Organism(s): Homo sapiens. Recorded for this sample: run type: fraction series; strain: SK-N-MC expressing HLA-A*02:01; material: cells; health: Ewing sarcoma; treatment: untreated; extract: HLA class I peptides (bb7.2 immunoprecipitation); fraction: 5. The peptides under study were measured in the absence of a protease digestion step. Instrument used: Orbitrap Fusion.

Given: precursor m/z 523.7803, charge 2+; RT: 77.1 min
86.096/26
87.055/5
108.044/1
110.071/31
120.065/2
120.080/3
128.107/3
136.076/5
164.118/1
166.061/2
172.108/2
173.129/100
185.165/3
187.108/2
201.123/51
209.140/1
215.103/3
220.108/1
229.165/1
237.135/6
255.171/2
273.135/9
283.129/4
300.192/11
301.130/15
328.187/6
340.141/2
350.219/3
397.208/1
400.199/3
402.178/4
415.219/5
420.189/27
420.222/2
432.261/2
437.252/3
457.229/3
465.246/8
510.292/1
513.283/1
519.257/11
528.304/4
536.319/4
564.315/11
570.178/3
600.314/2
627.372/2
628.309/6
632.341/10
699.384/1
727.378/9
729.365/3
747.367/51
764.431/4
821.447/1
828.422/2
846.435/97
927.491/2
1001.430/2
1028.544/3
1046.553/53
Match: SLVDLVHYT (0.99)
Calculated monoisotopic mass: 1045.5444 Da
Error: +1.6 ppm
Intensity explained: 88%
From protein: AF4/FMR2 family member 1 (AFF1, P51825)
Taxon: Homo sapiens
Order not fixed by the main ion series: S1-L2
Peak annotations: 86.096 imm. L/I, 110.071 imm. H, 120.065 y1, 136.076 imm. Y, 173.129 a2, 187.108 int(VD-CO), 201.123 b2, 209.140 int(VH-CO), 215.103 int(VD), 237.135 int(VH), 273.135 int(HY-CO), 283.129 y2, 300.192 b3, 301.130 int(HY), 328.187 int(LVD), 350.219 int(LVH), 397.208 b4-H2O, 400.199 int(VHY), 402.178 y3-H2O, 415.219 b4, 420.189 y3, 465.246 int(DLVH), 510.292 b5-H2O, 513.283 int(LVHY), 519.257 y4, 528.304 b5, 627.372 b6, 632.341 y5, 729.365 y6-H2O, 747.367 y6, 764.431 b7, 828.422 y7-H2O, 846.435 y7, 927.491 b8, 1046.553 parent